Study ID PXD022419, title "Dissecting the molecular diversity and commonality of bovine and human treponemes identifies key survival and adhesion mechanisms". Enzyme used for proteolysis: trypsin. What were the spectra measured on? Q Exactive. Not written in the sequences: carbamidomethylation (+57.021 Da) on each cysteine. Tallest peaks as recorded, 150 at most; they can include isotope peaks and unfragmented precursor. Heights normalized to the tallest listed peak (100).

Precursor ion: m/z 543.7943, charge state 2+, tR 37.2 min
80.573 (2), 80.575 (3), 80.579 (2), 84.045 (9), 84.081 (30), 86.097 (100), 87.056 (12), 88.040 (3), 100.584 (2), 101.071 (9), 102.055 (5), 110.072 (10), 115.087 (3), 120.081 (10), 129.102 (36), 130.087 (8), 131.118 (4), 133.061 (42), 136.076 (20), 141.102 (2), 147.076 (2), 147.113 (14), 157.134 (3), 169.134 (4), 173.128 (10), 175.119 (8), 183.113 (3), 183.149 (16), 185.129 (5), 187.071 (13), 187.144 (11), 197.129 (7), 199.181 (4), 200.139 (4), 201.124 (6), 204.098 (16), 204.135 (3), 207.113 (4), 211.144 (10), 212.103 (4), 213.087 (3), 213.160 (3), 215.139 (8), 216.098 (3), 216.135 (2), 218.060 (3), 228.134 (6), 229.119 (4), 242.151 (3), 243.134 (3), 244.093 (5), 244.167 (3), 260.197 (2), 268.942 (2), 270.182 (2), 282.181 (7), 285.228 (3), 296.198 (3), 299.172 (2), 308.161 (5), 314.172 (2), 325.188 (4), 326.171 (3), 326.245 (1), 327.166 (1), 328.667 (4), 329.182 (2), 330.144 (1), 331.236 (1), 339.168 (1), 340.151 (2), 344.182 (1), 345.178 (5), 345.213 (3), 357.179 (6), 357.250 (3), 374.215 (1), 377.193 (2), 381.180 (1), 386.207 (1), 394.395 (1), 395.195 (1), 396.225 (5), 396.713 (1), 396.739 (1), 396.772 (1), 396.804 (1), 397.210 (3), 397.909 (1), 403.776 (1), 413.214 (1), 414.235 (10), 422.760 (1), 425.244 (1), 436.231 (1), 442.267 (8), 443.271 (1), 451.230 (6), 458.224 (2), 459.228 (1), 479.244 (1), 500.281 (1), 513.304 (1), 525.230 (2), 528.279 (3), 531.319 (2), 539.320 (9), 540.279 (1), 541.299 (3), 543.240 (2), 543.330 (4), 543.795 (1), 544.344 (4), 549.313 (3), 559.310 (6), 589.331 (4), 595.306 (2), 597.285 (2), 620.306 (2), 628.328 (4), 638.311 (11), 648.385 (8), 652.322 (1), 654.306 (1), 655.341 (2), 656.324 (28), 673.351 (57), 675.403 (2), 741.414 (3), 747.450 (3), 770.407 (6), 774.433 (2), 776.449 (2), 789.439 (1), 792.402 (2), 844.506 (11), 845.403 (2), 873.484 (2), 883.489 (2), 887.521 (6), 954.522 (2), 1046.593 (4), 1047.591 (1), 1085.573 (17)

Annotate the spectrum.
133.061 is y1 | 204.098 is y2 | 414.235 is y4 | 528.279 is y5 | 500.281 is y9(2+) | 216.135 is b2 | 345.178 is b3 | 559.310 is b5 | 673.351 is b6 | 770.407 is b7 | 883.489 is b8 | 954.522 is b9 | 187.071 is y2-NH3 | 299.172 is y3-H2O | 396.225 is y4-H2O | 397.210 is y4-NH3 | 327.166 is b3-H2O | 541.299 is b5-H2O | 655.341 is b6-H2O | 656.324 is b6-NH3 | 328.667 is b6-NH3(2+) | 377.193 is b7-NH3(2+) | 543.795 is precursor(2+) | 282.181 is int PLA | 325.188 is int LNP | 326.171 is int ETL-H2O | 329.182 is int TLN | 344.182 is int ETL | 458.224 is int ETLN | 84.045 is immonium E-H2O | 84.081 is immonium K-NH3 | 86.097 is immonium L/I | 87.056 is immonium N | 102.055 is immonium E | 459.228 is int ETLN+i

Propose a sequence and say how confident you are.
1. SKETLNPLAN, secure, 99%

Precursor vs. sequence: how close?
Theory gives m/z 543.7931; the error is then +2.2 ppm.

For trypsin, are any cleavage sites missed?
No cut occurred after K2, so the count is 1.